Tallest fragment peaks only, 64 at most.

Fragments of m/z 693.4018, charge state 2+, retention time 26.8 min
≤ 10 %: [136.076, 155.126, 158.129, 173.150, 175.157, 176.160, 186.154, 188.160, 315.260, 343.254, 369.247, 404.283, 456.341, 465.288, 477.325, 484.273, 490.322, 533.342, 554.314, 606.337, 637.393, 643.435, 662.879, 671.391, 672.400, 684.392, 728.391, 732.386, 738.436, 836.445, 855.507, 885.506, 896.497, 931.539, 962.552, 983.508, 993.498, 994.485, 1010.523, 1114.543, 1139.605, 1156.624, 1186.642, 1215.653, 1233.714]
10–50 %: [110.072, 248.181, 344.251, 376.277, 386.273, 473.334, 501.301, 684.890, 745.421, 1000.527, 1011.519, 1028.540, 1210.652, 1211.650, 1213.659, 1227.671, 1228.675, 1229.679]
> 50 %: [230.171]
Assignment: [+229.1629]-RDFTFNK[+229.1629]
Match probability: 99%
Also possible: none close
Formula: C58[13C]8H102N14[15N]2O16
Precursor error: +1.6 ppm
Matched intensity: 38%
Organism: Homo sapiens
Measured neutral mass: 1384.789 Da
Stretches of unproven order: none
Ions assigned:
tag ion 230.171
y1 376.277
b1 386.273
b2-17 484.273
y2 490.322
b2 501.301
y3 637.393
p-18^2 684.392
p-17^2 684.890
b4-17 732.386
y4 738.436
y5 885.506
b5 896.497
y6-17 983.508
b6-17 993.498
y6 1000.527
b6 1010.523

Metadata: Sample organism: Homo sapiens. The sample: run type: fraction series; material: synovial tissue; mixed groups: rheumatoid arthritis pools and osteoarthritis pools; extract: high pH reversed-phase peptide fraction. Proteolysis was carried out with trypsin. Spectra were recorded on Q Exactive using HCD fragmentation.